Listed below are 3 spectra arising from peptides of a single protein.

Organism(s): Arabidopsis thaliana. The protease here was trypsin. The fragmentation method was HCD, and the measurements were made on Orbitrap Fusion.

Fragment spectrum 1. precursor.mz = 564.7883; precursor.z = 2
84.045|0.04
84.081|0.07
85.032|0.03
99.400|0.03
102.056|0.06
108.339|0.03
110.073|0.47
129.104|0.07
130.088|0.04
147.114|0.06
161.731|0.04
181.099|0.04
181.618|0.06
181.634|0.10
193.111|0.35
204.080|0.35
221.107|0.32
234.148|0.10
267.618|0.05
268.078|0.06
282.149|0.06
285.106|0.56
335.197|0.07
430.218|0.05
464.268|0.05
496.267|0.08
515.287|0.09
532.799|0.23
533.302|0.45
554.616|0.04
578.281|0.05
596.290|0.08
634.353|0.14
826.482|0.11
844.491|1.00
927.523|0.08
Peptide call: HM(+15.99)PLTPTTSK
Conf.: 0.99
Fragment annotation:
y1 +K	147.114
y2 +S	234.148
y3 +T	335.197
y5 +PT	533.302
y6 +T	634.353
y8 +PL	844.491
y9^2+ +M(+15.99)	496.267
b2 +HM(+15.99)	285.106
b5 +PLT	596.290
y1-H2O	129.104
y1-NH3	130.088
y5-H2O	515.287
y8-H2O	826.482
y9-CH4SO	927.523
y9-CH4SO^2+	464.268
b2-CH4SO	221.107
b5-H2O	578.281
precursor-CH4SO^2+	532.799
imm K-NH3	84.081
imm H	110.073

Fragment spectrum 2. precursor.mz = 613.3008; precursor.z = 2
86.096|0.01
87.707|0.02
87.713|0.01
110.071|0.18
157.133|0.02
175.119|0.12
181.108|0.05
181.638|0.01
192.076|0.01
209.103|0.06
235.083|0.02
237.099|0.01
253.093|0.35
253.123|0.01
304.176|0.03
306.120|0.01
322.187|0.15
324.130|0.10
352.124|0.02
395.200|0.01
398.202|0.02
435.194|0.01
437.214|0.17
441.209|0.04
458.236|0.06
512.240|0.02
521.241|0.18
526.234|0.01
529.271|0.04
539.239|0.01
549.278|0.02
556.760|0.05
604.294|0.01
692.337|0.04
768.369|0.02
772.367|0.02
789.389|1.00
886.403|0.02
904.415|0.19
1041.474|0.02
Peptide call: IAHDPYAPADR
Conf.: 0.99
Fragment annotation:
y1 +R	175.119
y4 +PAD	458.236
y5 +A	529.271
y6 +Y	692.337
y7 +P	789.389
y7^2+	395.200
y8 +D	904.415
y9 +H	1041.474
y9^2+	521.241
y10^2+ +A	556.760
b3 +IAH	322.187
b4 +D	437.214
b7 +PYA	768.369
y4-NH3	441.209
y7-NH3	772.367
y8-H2O	886.403
b3-H2O	304.176
a2	157.133
precursor-H2O^2+	604.294
internal AH-CO	181.108
internal AH	209.103
internal HD	253.093
internal AHD	324.130
imm L/I	86.096
imm H	110.071

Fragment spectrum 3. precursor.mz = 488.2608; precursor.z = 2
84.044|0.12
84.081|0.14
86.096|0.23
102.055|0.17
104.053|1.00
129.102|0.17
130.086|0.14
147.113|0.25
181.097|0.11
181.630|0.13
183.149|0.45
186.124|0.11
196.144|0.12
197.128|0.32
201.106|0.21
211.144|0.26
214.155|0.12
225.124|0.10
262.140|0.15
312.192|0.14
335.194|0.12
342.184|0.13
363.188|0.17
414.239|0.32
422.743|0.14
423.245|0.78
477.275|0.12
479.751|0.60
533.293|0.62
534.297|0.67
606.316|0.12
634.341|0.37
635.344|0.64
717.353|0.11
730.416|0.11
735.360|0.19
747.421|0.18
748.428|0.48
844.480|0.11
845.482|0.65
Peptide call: MPLTPTTSK
Conf.: 0.99
Fragment annotation:
y1 +K	147.113
y3 +TS	335.194
y5 +PT	533.293
y6 +T	634.341
y7 +L	747.421
y8 +P	844.480
y8^2+	422.743
b3 +MPL	342.184
y1-H2O	129.102
y1-NH3	130.086
a2	201.106
precursor-NH3^2+	479.751
internal PLT	312.192
imm K-NH3	84.081
imm L/I	86.096
imm M	104.053

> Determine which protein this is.
D-3-phosphoglycerate dehydrogenase 1, chloroplastic (PGDH1, O49485).

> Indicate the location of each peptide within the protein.
IAHDPYAPADR (227-237), HMPLTPTTSK (261-270), MPLTPTTSK (262-270).

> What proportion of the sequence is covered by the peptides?
21 of 603 residues, which is 3%.